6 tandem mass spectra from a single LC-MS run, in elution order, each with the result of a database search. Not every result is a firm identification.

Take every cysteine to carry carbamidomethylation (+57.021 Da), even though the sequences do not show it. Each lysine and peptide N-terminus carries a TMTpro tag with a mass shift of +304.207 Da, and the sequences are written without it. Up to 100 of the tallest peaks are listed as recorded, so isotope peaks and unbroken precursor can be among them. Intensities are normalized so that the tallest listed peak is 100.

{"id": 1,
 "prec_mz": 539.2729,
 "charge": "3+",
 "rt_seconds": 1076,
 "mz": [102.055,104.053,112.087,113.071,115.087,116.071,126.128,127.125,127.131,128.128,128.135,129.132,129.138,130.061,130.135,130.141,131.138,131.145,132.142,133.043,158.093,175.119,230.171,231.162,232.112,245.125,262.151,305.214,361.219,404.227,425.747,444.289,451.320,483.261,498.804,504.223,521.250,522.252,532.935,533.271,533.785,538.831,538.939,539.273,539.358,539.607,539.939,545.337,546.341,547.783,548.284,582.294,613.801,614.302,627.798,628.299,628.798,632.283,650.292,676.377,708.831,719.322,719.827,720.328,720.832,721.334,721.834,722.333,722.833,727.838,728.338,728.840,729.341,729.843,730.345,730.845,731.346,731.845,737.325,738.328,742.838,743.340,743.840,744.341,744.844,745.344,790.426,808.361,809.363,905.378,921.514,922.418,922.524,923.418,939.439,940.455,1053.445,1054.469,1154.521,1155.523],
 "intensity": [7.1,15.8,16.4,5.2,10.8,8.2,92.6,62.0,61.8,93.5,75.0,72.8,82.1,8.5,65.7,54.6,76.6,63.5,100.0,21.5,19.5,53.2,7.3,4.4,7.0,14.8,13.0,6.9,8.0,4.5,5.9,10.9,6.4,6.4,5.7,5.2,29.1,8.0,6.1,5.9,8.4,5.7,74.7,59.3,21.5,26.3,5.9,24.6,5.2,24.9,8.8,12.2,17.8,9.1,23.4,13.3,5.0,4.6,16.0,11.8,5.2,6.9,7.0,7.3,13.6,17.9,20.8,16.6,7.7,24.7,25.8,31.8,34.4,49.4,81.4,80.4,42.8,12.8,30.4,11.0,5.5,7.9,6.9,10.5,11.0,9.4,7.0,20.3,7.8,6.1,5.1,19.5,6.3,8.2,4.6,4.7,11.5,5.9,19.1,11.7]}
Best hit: RTMNASECVSR with an M+1 precursor
Reliability: high
What each peak is: 102.055 is imm E, 104.053 is imm M, 112.087 is imm R-NH3, 126.128 is reporter, 127.125 is reporter, 127.131 is reporter, 128.128 is reporter, 128.135 is reporter, 129.132 is reporter, 129.138 is reporter, 130.135 is reporter, 130.141 is reporter, 131.138 is reporter, 131.145 is reporter, 132.142 is reporter, 133.043 is imm C(cam), 158.093 is y1-NH3, 175.119 is y1, 231.162 is b1^2, 245.125 is y2-NH3, 262.151 is y2, 305.214 is tag ion, 361.219 is y3, 404.227 is b4^2, 483.261 is b6^2, 504.223 is y4-NH3, 521.250 is y4, 522.252 is y4 iso1, 532.935 is precursor-H2O^3, 533.271 is precursor-H2O^3 iso1, 538.939 is precursor^3, 539.273 is precursor^3 iso1, 539.607 is precursor^3 iso2, 539.939 is precursor^3 iso3, 545.337 is b2-NH3, 546.341 is b2-NH3 iso1, 547.783 is b7^2, 548.284 is b7^2 iso1, 627.798 is b8^2, 628.299 is b8^2 iso1, 628.798 is b8^2 iso2, 632.283 is y5-H2O, 650.292 is y5, 676.377 is b3-NH3, 737.325 is y6, 738.328 is y6 iso1, 790.426 is b4-NH3, 808.361 is y7, 809.363 is y7 iso1, 905.378 is y8-NH3, 1053.445 is y9

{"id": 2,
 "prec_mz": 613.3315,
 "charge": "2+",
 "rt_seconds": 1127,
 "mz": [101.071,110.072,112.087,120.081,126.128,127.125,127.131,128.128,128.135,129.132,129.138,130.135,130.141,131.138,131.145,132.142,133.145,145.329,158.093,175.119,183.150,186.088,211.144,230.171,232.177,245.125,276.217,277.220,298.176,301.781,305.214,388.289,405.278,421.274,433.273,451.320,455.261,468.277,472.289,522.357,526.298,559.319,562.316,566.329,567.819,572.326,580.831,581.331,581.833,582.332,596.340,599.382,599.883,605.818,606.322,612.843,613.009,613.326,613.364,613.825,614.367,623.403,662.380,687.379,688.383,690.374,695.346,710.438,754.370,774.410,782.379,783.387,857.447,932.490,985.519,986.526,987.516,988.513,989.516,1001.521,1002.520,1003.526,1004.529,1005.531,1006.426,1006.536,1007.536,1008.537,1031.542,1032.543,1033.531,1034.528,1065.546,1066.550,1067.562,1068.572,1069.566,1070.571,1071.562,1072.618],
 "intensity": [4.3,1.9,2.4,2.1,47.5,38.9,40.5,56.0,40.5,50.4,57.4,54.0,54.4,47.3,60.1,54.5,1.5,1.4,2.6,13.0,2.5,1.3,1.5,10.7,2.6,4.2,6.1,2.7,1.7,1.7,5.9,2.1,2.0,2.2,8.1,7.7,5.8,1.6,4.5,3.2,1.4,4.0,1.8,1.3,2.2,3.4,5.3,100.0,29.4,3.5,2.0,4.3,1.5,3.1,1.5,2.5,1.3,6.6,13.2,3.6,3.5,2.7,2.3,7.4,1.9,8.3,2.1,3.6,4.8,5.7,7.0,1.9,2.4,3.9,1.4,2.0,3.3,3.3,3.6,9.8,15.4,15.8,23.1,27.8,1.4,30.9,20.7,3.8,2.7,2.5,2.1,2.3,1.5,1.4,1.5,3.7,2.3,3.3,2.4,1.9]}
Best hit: M[+15.9949]SSQPLSR
Reliability: low
Other candidates: M[+15.9949]SQSPLSR (very low)
Different peptides fit this precursor.
What each peak is (top candidate): 101.071 is imm Q, 112.087 is imm R-NH3, 126.128 is reporter, 127.125 is reporter, 127.131 is reporter, 128.128 is reporter, 128.135 is reporter, 129.132 is reporter, 129.138 is reporter, 130.135 is reporter, 130.141 is reporter, 131.138 is reporter, 131.145 is reporter, 132.142 is reporter, 133.145 is reporter, 158.093 is y1-NH3, 175.119 is y1, 245.125 is y2-NH3, 305.214 is tag ion, 455.261 is y4-NH3, 472.289 is y4, 562.316 is b3-CH4SO, 581.331 is precursor-CH4SO^2, 581.833 is precursor-CH4SO^2 iso1, 582.332 is precursor-CH4SO^2 iso2, 687.379 is y6, 688.383 is y6 iso1, 690.374 is b4-CH4SO, 754.370 is b4, 774.410 is y7, 1033.531 is b7-H2O, 1034.528 is b7-H2O iso1

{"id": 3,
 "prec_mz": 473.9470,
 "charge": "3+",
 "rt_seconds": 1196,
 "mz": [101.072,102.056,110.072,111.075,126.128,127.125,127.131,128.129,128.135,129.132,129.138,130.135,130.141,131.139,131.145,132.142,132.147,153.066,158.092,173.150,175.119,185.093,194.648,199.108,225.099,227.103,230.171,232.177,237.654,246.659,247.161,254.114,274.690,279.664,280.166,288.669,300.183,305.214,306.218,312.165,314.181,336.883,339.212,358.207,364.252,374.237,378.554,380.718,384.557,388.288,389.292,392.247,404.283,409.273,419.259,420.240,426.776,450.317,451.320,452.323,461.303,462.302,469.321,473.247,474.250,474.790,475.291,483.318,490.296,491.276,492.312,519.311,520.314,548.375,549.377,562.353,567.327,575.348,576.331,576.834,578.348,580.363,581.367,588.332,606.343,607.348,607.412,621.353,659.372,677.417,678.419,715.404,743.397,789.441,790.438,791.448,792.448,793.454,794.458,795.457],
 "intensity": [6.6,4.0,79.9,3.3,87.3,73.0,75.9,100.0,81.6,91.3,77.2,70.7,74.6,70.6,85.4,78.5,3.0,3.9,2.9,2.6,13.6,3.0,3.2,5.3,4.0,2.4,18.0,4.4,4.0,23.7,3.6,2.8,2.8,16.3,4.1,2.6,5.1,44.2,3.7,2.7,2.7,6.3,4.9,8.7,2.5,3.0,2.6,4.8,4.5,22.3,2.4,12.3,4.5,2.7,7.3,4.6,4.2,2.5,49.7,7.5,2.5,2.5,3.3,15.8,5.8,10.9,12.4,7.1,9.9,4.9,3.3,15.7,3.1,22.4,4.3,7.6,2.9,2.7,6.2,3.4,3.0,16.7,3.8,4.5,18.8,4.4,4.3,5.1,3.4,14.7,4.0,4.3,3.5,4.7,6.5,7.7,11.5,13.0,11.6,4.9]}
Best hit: VDSHQPK with an M+1 precursor
Reliability: medium
Other candidates: VDSHQ[+0.9840]PK (very low)
Deamidation and a 13C precursor both add about 1 Da.
What each peak is (top candidate): 101.072 is imm Q, 110.072 is imm H, 111.075 is imm H iso1, 126.128 is reporter, 127.125 is reporter, 127.131 is reporter, 128.129 is reporter, 128.135 is reporter, 129.132 is reporter, 129.138 is reporter, 130.135 is reporter, 130.141 is reporter, 131.139 is reporter, 131.145 is reporter, 132.142 is reporter, 132.147 is reporter, 274.690 is y2^2, 305.214 is tag ion, 306.218 is tag ion iso1, 404.283 is b1, 451.320 is y1, 452.323 is y1 iso1, 519.311 is b2, 520.314 is b2 iso1, 548.375 is y2, 549.377 is y2 iso1, 578.348 is a3, 588.332 is b3-H2O, 606.343 is b3, 607.348 is b3 iso1, 715.404 is a4, 743.397 is b4

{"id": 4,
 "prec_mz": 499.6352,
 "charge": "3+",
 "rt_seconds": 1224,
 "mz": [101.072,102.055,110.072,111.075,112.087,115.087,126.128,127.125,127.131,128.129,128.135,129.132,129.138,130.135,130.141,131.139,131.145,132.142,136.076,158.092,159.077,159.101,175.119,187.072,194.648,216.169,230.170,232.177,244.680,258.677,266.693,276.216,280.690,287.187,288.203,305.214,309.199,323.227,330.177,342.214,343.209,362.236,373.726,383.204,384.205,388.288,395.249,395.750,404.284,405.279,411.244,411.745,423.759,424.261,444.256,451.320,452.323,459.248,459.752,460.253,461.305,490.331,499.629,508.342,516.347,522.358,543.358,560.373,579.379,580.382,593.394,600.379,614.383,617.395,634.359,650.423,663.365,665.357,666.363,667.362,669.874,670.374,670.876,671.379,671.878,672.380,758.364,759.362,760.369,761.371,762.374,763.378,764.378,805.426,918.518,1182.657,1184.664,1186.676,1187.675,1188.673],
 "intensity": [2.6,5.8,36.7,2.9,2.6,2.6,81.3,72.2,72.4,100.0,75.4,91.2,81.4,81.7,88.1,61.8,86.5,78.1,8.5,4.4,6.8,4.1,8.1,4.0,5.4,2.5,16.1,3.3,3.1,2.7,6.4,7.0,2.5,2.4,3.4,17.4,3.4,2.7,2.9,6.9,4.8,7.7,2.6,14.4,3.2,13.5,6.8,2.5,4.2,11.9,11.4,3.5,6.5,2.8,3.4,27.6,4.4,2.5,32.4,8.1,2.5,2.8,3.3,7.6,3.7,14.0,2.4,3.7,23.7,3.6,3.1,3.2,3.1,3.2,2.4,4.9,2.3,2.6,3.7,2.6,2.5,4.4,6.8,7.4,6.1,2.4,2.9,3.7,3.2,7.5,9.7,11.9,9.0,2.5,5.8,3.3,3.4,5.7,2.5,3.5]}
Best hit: VRGEGNAGK with an M+1 precursor
Reliability: medium
Other candidates: VRGEGN[+0.9840]AGK (very low)
Deamidation and a 13C precursor both add about 1 Da.
What each peak is (top candidate): 102.055 is imm E, 112.087 is imm R-NH3, 126.128 is reporter, 127.125 is reporter, 127.131 is reporter, 128.129 is reporter, 128.135 is reporter, 129.132 is reporter, 129.138 is reporter, 130.135 is reporter, 130.141 is reporter, 131.139 is reporter, 131.145 is reporter, 132.142 is reporter, 280.690 is b2^2, 305.214 is tag ion, 373.726 is b4^2, 404.284 is b1, 451.320 is y1, 452.323 is y1 iso1, 459.752 is y7-H2O^2, 460.253 is y7-H2O^2 iso1, 490.331 is y2-H2O, 508.342 is y2, 543.358 is b2-NH3, 560.373 is b2, 579.379 is y3, 580.382 is y3 iso1, 600.379 is b3-NH3, 617.395 is b3

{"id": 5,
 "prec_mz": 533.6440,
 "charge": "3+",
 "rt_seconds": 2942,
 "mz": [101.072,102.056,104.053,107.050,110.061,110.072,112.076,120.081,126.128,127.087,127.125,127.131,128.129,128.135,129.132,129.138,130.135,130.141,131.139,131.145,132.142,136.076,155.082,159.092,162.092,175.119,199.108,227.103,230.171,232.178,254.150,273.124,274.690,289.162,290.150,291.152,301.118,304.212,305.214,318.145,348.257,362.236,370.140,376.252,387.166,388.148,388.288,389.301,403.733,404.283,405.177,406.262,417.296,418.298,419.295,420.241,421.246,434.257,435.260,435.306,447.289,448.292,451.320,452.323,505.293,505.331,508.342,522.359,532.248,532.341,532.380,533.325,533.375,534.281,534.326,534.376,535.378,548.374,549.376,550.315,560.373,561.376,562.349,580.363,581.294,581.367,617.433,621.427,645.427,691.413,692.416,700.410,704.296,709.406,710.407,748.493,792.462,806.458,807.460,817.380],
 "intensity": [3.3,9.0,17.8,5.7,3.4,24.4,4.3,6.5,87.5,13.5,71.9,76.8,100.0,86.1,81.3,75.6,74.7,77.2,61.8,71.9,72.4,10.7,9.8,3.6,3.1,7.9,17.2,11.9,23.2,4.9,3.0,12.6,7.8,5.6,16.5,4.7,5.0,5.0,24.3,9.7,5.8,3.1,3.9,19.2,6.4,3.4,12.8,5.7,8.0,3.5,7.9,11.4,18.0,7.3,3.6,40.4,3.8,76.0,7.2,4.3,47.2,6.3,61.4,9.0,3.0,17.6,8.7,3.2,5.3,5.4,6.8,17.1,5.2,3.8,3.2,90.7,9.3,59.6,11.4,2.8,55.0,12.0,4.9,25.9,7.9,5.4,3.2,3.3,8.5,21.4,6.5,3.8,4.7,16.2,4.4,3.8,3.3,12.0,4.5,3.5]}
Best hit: AAIMTPEEK with an M+1 precursor
Reliability: high
What each peak is: 102.056 is imm E, 104.053 is imm M, 126.128 is reporter, 127.125 is reporter, 127.131 is reporter, 128.129 is reporter, 128.135 is reporter, 129.132 is reporter, 129.138 is reporter, 130.135 is reporter, 130.141 is reporter, 131.139 is reporter, 131.145 is reporter, 132.142 is reporter, 305.214 is tag ion, 348.257 is a1, 376.252 is b1, 403.733 is y4^2, 419.295 is a2, 447.289 is b2, 448.292 is b2 iso1, 451.320 is y1, 452.323 is y1 iso1, 560.373 is b3, 561.376 is b3 iso1, 562.349 is y2-H2O, 580.363 is y2, 581.367 is y2 iso1, 691.413 is b4, 692.416 is b4 iso1, 709.406 is y3, 710.407 is y3 iso1, 792.462 is b5, 806.458 is y4, 807.460 is y4 iso1

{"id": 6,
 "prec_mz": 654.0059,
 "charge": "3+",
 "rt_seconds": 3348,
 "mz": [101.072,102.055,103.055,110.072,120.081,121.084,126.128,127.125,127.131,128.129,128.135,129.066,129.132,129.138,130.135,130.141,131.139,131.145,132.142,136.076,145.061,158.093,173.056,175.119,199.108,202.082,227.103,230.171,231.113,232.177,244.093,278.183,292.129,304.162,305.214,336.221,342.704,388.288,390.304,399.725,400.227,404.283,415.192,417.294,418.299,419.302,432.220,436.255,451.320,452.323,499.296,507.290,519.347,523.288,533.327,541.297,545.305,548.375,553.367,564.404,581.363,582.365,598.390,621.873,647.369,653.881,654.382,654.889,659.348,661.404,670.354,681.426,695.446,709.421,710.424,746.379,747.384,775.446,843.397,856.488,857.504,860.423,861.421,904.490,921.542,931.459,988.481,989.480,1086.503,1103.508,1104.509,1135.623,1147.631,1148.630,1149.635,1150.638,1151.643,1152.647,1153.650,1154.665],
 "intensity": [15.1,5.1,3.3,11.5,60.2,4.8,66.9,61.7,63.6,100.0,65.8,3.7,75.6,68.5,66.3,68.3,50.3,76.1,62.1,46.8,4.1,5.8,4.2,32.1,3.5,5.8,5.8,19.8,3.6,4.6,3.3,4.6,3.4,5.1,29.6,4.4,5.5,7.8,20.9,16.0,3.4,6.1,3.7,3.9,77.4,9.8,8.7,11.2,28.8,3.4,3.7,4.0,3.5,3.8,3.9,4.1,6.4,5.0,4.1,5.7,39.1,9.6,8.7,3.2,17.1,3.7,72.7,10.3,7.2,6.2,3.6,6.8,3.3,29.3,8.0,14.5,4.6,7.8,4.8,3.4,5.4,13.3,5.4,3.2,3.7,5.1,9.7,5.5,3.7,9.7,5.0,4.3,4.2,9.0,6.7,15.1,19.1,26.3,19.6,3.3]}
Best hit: IYQFN[+0.9840]GANSNIQER with an M+1 precursor
Reliability: fairly high
What each peak is: 101.072 is imm Q, 102.055 is imm E, 120.081 is imm F, 121.084 is imm F iso1, 126.128 is reporter, 127.125 is reporter, 127.131 is reporter, 128.129 is reporter, 128.135 is reporter, 129.066 is internal GA, 129.132 is reporter, 129.138 is reporter, 130.135 is reporter, 130.141 is reporter, 131.139 is reporter, 131.145 is reporter, 132.142 is reporter, 136.076 is imm Y, 145.061 is internal N[+0.9840]G-CO, 158.093 is y1-NH3, 173.056 is internal N[+0.9840]G, 175.119 is y1, 202.082 is internal NS, 244.093 is internal N[+0.9840]GA, 292.129 is internal YQ, 304.162 is y2, 305.214 is tag ion, 390.304 is a1, 415.192 is y3-NH3, 418.299 is b1, 419.302 is b1 iso1, 432.220 is y3, 545.305 is y4, 553.367 is a2, 581.363 is b2, 582.365 is b2 iso1, 659.348 is y5, 681.426 is a3, 709.421 is b3, 710.424 is b3 iso1, 746.379 is y6, 747.384 is y6 iso1, 843.397 is y7-NH3, 856.488 is b4, 860.423 is y7, 861.421 is y7 iso1, 931.459 is y8, 988.481 is y9, 989.480 is y9 iso1, 1103.508 is y10, 1104.509 is y10 iso1

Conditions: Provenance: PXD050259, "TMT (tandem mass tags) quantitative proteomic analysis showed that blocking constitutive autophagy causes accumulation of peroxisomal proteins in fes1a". Organism of origin: Arabidopsis thaliana. The study asks how autophagy contributes to acquired thermotolerance in Arabidopsis lacking the HSP70 co-chaperone FES1a. atg7 and atg7 fes1a seedlings were heat-acclimated, exposed to lethal heat stress and allowed to recover for 24 h, with unstressed seedlings as controls, in three biological replicates. Proteomes were compared by TMT quantitative proteomics. Nine-day-old seedlings were lysed in SDT buffer, digested with trypsin by FASP, and 100 µg peptides per sample were TMT-labelled. The pooled peptides were fractionated and analysed by LC-MS/MS on a Q Exactive HF. Experimental condition: material: seedlings; medium: MS solid medium. Enzyme: trypsin. Fragmentation was carried out by HCD, with Q Exactive HF as the instrument.